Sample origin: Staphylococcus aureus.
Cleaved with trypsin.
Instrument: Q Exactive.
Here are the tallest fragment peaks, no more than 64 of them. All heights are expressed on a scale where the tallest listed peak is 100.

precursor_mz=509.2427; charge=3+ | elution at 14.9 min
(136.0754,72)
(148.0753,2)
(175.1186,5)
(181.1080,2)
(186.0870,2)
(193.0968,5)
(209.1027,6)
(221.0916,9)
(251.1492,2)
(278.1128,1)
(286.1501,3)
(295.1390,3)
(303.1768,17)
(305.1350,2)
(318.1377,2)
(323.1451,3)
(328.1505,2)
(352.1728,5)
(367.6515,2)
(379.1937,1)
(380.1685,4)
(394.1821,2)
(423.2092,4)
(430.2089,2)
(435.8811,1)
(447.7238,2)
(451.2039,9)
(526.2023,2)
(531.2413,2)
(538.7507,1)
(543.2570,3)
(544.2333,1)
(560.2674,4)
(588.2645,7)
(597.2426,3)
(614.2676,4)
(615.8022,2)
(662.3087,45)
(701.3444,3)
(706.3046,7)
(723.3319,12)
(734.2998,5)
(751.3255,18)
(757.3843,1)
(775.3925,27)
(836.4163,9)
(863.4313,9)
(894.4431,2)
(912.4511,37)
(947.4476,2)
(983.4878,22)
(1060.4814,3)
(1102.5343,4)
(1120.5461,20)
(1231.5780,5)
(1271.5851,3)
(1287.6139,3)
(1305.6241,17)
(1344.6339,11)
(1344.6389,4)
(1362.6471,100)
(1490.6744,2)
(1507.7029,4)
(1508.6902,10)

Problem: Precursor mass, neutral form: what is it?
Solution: Using (m/z − 1.00728) × 3, the mass is 1524.706 Da.

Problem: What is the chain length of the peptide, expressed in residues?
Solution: 13 residues long.

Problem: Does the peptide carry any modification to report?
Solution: None.

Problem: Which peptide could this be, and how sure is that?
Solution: YGGQHAHLTEEQR
Certainty: 99%
Lower-ranked matches: -

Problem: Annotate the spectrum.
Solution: 175.1186: y1 | 303.1768: y2 | 662.3087: y5 | 775.3925: y6 | 912.4511: y7 | 983.4878: y8 | 1120.5461: y9 | 1305.6241: y11 | 435.8811: y11+++ | 1362.6471: y12 | 221.0916: b2 | 278.1128: b3 | 614.2676: b6 | 751.3255: b7 | 286.1501: y2-NH3 | 544.2333: y4-NH3 | 323.1451: y5-NH3++ | 757.3843: y6-H2O | 379.1937: y6-H2O++ | 894.4431: y7-H2O | 447.7238: y7-H2O++ | 1102.5343: y9-H2O | 1231.5780: y10-NH3 | 615.8022: y10-H2O++ | 1287.6139: y11-H2O | 1344.6389: y12-H2O | 526.2023: b5-NH3 | 597.2426: b6-NH3 | 734.2998: b7-NH3 | 367.6515: b7-NH3++ | 947.4476: b9-H2O | 538.7507: b10-H2O++ | 193.0968: a2 | 723.3319: a7 | 181.1080: int HA-CO | 186.0870: int GQ | 209.1027: int HA | 251.1492: int HL | 380.1685: int GGQH | 394.1821: int GQHA | 136.0754: imm. Y